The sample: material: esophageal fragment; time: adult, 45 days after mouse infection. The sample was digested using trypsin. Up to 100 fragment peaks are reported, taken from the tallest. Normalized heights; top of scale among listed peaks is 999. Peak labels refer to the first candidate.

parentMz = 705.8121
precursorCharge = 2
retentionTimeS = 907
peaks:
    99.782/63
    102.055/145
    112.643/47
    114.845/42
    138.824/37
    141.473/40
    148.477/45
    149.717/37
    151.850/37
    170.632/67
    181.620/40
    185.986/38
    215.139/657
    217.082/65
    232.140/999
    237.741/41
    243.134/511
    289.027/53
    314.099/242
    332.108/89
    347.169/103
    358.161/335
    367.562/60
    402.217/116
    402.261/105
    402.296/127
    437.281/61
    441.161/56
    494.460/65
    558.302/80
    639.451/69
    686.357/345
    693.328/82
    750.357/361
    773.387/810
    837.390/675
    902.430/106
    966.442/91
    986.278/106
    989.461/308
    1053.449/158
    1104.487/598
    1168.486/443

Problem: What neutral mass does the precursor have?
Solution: Neutral mass = 2 × (m/z − 1.00728) = 1409.610 Da.

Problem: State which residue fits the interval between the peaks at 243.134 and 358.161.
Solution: They sit 115.027 apart, and that matches aspartate (D) (residue mass 115.027).

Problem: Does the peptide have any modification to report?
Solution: Yes. The peptide carries the following: oxidation on M9 and deamidation on N11.

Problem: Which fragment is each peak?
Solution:
| m/z | ion |
|---|---|
| 102.06 | imm(E) |
| 215.14 | a_2 |
| 217.08 | internal SE |
| 232.14 | y_2 |
| 243.13 | b_2 |
| 314.10 | internal EDS-H2O |
| 332.11 | internal EDS |
| 347.17 | y_3 |
| 358.16 | b_3 |
| 558.30 | y_5-CH4SO |
| 686.36 | y_7-CH4SO |
| 693.33 | y_6 |
| 750.36 | y_7 |
| 773.39 | y_8-CH4SO |
| 837.39 | y_8 |
| 902.43 | y_9-CH4SO |
| 966.44 | y_9 |
| 989.46 | y_10-CH4SO |
| 1053.45 | y_10 |
| 1104.49 | y_11-CH4SO |
| 1168.49 | y_11 |

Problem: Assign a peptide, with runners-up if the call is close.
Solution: LEDSESGAM(ox)KN(deam)GR - 0.99

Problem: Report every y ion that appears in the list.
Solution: y2, y3, y6, y7, y8, y9, y10 and y11.

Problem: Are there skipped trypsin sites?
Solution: Uncut after K10; total 1.